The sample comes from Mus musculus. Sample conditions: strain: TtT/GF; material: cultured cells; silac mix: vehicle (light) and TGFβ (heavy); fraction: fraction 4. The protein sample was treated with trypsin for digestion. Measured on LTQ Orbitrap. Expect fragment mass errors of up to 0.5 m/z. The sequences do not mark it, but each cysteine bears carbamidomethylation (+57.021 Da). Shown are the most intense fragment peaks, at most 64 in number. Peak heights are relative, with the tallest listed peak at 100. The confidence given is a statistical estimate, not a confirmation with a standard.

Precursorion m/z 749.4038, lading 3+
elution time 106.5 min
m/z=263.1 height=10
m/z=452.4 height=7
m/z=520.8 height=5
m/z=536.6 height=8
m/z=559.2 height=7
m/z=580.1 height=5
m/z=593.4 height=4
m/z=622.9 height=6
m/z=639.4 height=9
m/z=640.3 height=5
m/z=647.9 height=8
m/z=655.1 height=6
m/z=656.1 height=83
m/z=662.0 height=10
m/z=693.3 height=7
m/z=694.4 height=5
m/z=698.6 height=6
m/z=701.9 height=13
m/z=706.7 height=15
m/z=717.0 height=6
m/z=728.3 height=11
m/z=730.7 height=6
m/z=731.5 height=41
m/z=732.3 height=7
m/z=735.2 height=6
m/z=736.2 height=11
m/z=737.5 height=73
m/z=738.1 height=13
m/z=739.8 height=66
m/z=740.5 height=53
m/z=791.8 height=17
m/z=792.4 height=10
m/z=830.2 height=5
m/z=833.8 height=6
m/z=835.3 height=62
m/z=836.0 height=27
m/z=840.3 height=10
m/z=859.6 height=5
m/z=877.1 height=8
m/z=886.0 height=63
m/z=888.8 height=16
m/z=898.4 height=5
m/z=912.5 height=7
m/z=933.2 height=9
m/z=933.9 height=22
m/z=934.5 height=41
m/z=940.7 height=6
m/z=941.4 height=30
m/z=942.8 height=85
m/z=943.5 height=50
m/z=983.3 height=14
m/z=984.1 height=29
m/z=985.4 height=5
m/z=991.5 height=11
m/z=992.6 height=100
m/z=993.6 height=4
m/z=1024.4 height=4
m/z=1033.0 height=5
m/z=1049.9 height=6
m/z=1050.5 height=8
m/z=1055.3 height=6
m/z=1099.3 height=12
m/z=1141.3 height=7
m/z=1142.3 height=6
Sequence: FDVNTSAVQVLIEHIGNLDR(+6) 99%
Mods: a heavy SILAC label on R20
Molecular formula: C92[13C]6H158N28O32
Matched intensity: 31%
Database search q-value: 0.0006
Measured neutral mass: 2245.190 Da
Order not fixed by the main ion series: F1-D2, Q9-V10, L11-H14, G16-R20
Fragment annotation:
992.6: y18^2
942.8: y17^2
886.0: y16^2
835.3: y15^2
791.8: y14^2
706.7: y12^2
263.1: b2
693.3: y6
559.2: b5-H2O
735.2: b7
580.1: y5
593.4: y10^2